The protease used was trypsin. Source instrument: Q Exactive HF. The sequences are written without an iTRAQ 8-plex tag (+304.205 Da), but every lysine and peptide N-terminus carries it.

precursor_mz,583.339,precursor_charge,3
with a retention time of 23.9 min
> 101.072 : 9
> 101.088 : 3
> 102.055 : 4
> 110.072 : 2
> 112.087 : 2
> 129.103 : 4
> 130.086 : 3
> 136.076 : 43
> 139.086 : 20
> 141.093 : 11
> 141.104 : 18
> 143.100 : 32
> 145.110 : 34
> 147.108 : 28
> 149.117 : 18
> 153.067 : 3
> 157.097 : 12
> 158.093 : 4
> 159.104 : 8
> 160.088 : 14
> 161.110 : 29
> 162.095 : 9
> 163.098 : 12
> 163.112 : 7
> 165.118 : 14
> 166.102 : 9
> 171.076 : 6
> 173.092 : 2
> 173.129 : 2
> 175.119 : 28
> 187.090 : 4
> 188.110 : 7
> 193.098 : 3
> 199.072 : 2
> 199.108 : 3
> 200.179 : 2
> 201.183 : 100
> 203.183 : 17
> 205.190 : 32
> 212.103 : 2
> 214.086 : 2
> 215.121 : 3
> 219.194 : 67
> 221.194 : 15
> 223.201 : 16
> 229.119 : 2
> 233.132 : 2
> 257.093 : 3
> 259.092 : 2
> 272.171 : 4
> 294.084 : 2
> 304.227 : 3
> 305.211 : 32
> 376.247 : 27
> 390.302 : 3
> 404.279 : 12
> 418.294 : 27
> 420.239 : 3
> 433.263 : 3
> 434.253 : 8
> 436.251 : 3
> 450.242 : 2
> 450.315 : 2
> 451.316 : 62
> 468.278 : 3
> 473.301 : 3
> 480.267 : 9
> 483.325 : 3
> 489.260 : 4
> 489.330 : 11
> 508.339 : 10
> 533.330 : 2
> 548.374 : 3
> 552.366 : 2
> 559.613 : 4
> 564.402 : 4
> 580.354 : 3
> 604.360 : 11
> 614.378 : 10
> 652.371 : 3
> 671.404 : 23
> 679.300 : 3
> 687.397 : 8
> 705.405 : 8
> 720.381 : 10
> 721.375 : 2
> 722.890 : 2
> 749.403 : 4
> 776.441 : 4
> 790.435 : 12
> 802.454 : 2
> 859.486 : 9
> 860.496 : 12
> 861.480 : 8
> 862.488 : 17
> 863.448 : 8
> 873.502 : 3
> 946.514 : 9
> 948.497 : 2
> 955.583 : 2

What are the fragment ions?
136.076  Imm-Y
305.211  whole tag
376.247  b1
451.316  y1
489.330  b2
604.360  b3
614.378  y2
671.404  y3
687.397  b4-H2O
705.405  b4
776.441  b5
859.486  b6-H2O
946.514  b7-H2O

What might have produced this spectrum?
ALDTATSLGYK
Assignment confidence: confident, 99%

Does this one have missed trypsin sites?
No missed sites.